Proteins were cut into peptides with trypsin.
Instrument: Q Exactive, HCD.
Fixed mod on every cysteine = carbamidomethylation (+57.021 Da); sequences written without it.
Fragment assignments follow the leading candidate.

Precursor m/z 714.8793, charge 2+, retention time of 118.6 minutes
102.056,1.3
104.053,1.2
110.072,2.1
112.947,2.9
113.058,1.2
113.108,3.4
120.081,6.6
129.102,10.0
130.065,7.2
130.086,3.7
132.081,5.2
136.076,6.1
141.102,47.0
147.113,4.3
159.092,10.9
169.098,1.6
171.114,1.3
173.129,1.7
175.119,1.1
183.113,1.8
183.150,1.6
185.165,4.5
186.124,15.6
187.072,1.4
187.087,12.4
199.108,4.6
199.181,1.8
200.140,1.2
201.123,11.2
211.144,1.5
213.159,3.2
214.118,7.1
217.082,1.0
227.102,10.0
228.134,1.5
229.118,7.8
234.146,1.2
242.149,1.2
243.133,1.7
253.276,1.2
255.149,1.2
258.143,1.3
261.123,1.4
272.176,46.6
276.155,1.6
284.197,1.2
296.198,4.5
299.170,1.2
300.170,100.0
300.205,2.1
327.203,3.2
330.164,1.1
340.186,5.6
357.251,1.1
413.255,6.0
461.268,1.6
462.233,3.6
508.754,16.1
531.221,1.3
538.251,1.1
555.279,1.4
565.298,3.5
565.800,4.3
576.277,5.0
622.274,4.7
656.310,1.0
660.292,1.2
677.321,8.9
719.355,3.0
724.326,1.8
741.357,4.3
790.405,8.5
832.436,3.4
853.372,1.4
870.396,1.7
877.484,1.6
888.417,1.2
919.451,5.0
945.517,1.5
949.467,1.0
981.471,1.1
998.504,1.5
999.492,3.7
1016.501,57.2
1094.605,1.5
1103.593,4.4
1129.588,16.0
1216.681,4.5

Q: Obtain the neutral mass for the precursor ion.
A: The m/z less the proton mass (1.00728), all multiplied by 2, is 1427.744 Da.

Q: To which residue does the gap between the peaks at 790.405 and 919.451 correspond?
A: The residue matching the gap of 129.046 is glutamate (E), residue mass 129.043.

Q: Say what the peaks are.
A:
147.113	y1
276.155	y2
462.233	y3
576.277	y4
677.321	y5
790.405	y6
919.451	y7
1016.501	y8
508.754	y8++
1129.588	y9
565.298	y9++
300.170	b2
413.255	b3
129.102	y1-H2O
130.086	y1-NH3
258.143	y2-H2O
660.292	y5-NH3
330.164	y5-H2O++
998.504	y8-H2O
272.176	a2
183.150	LP-CO internal
199.108	PE-CO internal
211.144	LP internal
227.102	PE internal
243.133	EI internal
340.186	LPE internal
531.221	TNWE internal
555.279	PEITN internal
741.357	PEITNW internal
102.056	immonium E
159.092	immonium W
565.800	y9++ isotope

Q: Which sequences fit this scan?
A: IWLPEITNWEK
How sure: 0.99

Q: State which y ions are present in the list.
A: y1, y2, y3, y4, y5, y6, y7, y8 and y9.

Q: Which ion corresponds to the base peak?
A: It is b2 at m/z 300.170: the first 2 residues (IW), charge 1+.

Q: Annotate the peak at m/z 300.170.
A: The peak at m/z 300.170 comes from b2, that is, the first 2 residues (IW), charge 1+.